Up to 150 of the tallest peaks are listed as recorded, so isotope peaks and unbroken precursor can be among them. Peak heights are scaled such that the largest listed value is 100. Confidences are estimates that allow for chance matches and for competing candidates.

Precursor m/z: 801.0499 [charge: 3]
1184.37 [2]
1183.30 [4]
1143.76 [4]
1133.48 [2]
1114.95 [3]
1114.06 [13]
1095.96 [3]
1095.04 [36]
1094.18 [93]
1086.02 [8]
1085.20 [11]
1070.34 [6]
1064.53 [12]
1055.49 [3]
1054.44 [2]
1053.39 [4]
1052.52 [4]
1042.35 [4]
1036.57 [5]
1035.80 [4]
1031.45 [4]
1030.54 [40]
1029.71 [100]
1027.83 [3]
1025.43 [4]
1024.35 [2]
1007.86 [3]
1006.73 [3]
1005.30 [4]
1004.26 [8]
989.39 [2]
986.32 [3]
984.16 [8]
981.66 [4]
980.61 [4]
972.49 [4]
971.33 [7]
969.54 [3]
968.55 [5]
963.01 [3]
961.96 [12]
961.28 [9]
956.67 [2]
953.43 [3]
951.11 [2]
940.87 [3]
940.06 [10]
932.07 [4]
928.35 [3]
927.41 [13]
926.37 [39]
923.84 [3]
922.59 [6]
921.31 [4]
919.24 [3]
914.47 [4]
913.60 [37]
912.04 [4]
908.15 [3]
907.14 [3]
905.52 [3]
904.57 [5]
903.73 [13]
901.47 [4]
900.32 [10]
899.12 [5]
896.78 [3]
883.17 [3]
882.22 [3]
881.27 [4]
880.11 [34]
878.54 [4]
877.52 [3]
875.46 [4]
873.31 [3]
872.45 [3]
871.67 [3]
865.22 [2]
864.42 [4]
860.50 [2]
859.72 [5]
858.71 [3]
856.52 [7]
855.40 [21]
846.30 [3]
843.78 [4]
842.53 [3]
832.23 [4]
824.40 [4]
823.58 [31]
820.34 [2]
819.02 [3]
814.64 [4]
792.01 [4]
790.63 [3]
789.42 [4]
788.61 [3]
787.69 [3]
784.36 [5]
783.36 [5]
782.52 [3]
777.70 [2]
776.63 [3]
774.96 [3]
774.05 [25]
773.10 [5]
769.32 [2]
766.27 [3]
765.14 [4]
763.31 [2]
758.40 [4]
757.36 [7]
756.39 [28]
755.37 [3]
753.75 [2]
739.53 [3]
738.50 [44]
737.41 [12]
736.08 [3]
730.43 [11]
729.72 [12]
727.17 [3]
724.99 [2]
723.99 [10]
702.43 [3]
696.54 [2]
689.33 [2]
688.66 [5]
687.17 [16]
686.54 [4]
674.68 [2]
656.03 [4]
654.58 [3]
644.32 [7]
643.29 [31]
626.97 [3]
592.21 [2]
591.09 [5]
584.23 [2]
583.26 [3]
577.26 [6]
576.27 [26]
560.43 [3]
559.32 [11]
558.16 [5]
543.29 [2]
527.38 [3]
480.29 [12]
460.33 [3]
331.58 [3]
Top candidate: QGQYVPM(ox)AIEDQVAVIYC(mmts)GVR
Probability correct: 99%
Precursor error: +0.1 ppm; Explained intensity: 34%; Bond coverage: 9 of 20; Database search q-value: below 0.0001; From protein: ATP synthase subunit alpha (BEMITA_LOCUS592, A0A9N9ZZH8); Residues: 471-491; Species: Bemisia tabaci; Residues the ladder does not order: Q1-V5, P6-M7, A8-V13, C18-G19
Peak annotations: b13^2+ = 738.50; y8 = 926.37; y16^2+ = 913.60; b16^2+ = 880.11; y5 = 643.29; b15^2+ = 823.58; y6 = 756.39; b5 = 576.27; b14^2+ = 774.05; y7 = 855.40; y8 13C = 927.41; b20^2+ = 1114.06; b19^2+ = 1064.53; b17^2+ = 961.96; y4 = 480.29; b5-NH3 = 559.32; y6 13C = 757.36; y5 13C = 644.32; y7 13C = 856.52; b5-NH3 13C = 560.43; b7 = 820.34

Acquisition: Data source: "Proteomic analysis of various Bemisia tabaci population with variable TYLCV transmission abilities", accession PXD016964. In terms of species, the sample is from Bemisia tabaci. Conditions of this sample: material: whole adult insects; medium: cotton seedlings. Digestion: trypsin. Instrument used: LTQ Orbitrap Velos. Expect fragment mass errors of up to 0.5 m/z.